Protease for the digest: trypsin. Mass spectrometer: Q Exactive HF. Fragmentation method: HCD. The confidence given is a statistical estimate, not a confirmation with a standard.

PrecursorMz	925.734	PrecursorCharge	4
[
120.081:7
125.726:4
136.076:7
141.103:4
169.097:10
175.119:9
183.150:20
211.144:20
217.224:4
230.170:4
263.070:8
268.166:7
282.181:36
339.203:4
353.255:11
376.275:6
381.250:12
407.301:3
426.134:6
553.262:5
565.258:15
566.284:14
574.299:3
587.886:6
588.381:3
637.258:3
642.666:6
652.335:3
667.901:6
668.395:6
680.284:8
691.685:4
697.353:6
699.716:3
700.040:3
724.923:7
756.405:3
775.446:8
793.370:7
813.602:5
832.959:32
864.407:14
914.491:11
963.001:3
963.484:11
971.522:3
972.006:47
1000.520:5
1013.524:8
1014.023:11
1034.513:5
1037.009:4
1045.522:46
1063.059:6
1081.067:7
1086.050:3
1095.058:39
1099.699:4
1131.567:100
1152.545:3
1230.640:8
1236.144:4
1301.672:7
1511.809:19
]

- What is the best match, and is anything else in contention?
    [+229.1629]-IK[+229.1629]LPTYC[+57.0215]NTDYDM[+15.9949]VPLAVPAVALDSSTDR (99%)

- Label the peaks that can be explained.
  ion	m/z
y1	175.119
y5	565.258
y6	680.284
y7	793.370
y8	864.407
y9	963.484
y10	1034.513
y11	1131.567
y11++	566.284
y12	1230.640
y13	1301.672
y15	1511.809
y15++	756.405
b3	813.602
b3++	407.301
b6++	587.886
b7++	667.901
b8++	724.923
b9++	775.446
b10++	832.959
b11++	914.491
b12++	972.006
b13++	1045.522
b14++	1095.058
b12-H2O++	963.001
b13-NH3++	1037.009
b14-H2O++	1086.050
internal-PA-CO	141.103
internal-PA	169.097
internal-LP-CO	183.150
internal-LP	211.144
internal-DM[+15.9949]	263.070
internal-AVP	268.166
internal-PLA	282.181
internal-AVPA	339.203
internal-VPLA	381.250
internal-YDM[+15.9949]	426.134
Y immonium	136.076
tag ion	230.170